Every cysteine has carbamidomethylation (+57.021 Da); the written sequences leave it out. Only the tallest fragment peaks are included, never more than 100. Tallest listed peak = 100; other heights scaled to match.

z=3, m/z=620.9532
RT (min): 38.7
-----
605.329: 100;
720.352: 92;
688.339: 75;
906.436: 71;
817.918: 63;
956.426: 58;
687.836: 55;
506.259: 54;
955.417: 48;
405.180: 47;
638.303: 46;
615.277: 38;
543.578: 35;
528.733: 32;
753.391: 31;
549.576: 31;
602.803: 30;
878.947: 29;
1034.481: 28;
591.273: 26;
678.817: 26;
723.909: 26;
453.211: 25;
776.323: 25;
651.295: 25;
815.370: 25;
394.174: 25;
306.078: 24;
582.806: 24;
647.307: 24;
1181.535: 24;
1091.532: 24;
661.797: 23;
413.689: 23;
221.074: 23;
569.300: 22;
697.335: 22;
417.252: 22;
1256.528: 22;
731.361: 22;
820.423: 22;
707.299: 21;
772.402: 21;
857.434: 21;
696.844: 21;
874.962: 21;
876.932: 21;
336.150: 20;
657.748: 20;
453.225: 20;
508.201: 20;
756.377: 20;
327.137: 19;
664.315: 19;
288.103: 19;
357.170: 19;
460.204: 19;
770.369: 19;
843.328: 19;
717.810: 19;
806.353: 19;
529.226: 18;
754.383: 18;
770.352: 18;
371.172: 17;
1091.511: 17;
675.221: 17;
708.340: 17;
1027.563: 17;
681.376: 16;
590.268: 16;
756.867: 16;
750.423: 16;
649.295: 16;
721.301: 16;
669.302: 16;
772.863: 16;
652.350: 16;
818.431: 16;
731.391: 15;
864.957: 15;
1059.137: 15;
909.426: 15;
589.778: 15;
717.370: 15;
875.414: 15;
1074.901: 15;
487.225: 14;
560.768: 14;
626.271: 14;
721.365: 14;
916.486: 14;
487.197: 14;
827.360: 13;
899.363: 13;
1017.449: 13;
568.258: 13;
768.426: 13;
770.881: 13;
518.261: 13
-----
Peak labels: 405.180 (b8-H2O^2+) | 487.197 (int(GQWD)) | 506.259 (y4) | 568.258 (b5) | 605.329 (y5) | 615.277 (precursor-NH3^3+) | 638.303 (y11-H2O^2+) | 647.307 (y11^2+) | 651.295 (b6-H2O) | 669.302 (b6) | 720.352 (y6) | 770.352 (b7) | 827.360 (b8) | 906.436 (y7) | 955.417 (b9) | 956.426 (b9 13C) | 1017.449 (y8-NH3) | 1034.481 (y8) | 1091.511 (y9) | 1256.528 (b11)
Call: HPDFATTGQWDVTTER (99%)
Mods: none
Molecular formula: C81H117N23O28
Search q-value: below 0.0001
Protein match: Flavin-containing monooxygenase 3 (FMO3, P31513)
Protein positions: 116-131
Organism: Homo sapiens

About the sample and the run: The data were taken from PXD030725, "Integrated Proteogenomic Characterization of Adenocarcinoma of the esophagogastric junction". This one is from Homo sapiens. The sample: material: esophagogastric junction tissue. The enzyme used for digestion was trypsin. Measured on autoflex.